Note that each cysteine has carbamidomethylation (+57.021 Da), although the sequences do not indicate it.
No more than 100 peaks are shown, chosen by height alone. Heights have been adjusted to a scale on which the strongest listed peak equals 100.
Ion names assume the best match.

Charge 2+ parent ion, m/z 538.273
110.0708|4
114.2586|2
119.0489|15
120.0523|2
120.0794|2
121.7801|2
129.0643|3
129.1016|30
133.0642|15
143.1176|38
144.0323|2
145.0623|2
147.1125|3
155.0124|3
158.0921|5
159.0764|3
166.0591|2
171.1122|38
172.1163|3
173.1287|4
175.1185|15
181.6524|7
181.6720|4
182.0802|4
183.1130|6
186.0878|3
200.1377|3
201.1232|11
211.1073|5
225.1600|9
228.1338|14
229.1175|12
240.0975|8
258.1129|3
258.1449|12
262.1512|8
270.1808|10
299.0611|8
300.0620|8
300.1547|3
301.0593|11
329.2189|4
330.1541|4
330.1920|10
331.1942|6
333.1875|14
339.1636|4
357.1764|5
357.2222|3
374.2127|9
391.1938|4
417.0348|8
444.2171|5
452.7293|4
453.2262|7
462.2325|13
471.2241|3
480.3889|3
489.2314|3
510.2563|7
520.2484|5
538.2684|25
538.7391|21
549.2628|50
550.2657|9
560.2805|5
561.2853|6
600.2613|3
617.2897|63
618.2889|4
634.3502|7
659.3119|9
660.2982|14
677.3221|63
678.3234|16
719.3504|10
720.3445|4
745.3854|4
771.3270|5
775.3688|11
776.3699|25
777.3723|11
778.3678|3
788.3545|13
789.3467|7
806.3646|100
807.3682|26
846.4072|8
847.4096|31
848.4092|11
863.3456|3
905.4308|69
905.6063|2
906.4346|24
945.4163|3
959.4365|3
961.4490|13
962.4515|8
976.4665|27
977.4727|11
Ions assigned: 143.1176: a2; 158.0921: y1-NH3; 159.0764: internal-AS; 171.1122: b2; 172.1163: b2 isotope; 175.1185: y1; 201.1232: internal-VE-CO; 211.1073: internal-VE-H2O; 229.1175: internal-VE; 262.1512: y2; 270.1808: b3; 300.1547: internal-AVE; 330.1541: y6-H2O^2+; 333.1875: y3; 339.1636: y6^2+; 357.1764: internal-VEQ; 444.2171: y4-H2O; 462.2325: y4; 510.2563: b5-NH3; 538.2684: prec^2+; 549.2628: y5; 550.2657: y5 isotope; 659.3119: y6-H2O; 660.2982: y6-NH3; 677.3221: y6; 678.3234: y6 isotope; 788.3545: y7-H2O; 806.3646: y7; 807.3682: y7 isotope; 905.4308: y8; 906.4346: y8 isotope; 959.4365: y9-NH3; 976.4665: y9; 977.4727: y9 isotope
Interpretation: VAVEQSEASR 99%
Mods: none; Chemical formula: C43H74N14O18; From protein: Tryptophan synthase alpha chain (trpA, P9WFY1); Residues: 2-11; Species: Mycobacterium tuberculosis; Observed mass: 1074.531 Da; Order not shown by the fragments: none
Probable co-eluting peptide: INAGGTADQAR (2+, m/z 537.27): 228.1338: b2; 374.2127: y3; 560.2805: y5; 775.3688: y8; 846.4072: y9

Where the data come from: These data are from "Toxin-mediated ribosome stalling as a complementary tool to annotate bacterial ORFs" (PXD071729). Origin (species): Mycobacterium tuberculosis H37Rv. The peptides result from digestion with trypsin. Acquisition was done on Orbitrap Eclipse.